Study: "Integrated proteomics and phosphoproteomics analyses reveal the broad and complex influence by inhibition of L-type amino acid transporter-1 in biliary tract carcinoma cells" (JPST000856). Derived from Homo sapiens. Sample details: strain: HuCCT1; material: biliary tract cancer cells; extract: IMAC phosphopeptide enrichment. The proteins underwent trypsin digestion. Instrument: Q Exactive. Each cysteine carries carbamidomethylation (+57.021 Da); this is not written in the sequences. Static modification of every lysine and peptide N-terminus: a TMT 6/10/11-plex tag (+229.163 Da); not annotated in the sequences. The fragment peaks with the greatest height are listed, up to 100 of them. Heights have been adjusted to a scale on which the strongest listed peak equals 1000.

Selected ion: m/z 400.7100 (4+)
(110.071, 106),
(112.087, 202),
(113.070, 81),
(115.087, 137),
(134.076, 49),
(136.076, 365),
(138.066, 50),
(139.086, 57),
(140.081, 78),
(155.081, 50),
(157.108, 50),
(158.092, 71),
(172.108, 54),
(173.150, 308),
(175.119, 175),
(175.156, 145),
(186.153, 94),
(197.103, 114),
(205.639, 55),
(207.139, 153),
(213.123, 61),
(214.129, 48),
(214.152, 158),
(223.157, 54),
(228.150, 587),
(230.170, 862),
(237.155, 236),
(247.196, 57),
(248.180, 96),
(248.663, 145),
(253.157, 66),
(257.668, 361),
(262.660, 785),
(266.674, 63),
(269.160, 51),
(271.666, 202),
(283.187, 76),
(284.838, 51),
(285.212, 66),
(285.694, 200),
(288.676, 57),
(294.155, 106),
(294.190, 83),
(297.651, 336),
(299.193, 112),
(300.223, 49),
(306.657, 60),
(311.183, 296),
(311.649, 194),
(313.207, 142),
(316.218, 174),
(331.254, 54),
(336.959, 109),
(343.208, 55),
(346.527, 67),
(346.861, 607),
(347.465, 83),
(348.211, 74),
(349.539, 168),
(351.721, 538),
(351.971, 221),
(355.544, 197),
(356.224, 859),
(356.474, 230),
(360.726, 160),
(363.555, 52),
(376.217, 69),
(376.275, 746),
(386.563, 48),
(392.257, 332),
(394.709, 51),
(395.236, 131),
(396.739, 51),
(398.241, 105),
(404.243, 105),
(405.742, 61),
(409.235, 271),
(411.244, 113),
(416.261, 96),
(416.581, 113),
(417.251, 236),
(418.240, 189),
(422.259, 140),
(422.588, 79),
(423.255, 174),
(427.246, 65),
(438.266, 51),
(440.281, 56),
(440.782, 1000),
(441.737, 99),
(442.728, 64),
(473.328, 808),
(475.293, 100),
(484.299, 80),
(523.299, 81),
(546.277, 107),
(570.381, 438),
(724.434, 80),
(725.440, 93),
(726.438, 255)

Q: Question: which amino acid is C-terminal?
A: It is lysine (K).

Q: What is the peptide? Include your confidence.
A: S(ph)RS(ph)PGRPPK 99%

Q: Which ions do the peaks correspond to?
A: 112.087 (imm R-NH3), 228.150 (b(2)-H3PO4++), 230.170 (tag ion), 285.694 (y(3)++), 294.190 (y(6)+++), 311.183 (internal PGR), 311.649 (b(3)-H3PO4++), 376.217 (precursor-H3PO4++++), 376.275 (y(1)), 392.257 (y(5)++), 440.782 (y(6)++), 473.328 (y(2)), 475.293 (y(7)-H3PO4++), 570.381 (y(3))

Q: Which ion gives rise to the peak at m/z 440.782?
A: The identity of the m/z 440.782 peak is y(6)++: the last 6 residues (PGRPPK), charge 2+.

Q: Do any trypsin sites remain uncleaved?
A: Yes, 1; the enzyme did not cut after R2.

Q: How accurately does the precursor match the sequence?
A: Using the theoretical m/z of 400.7098, one obtains an error of +0.5 ppm.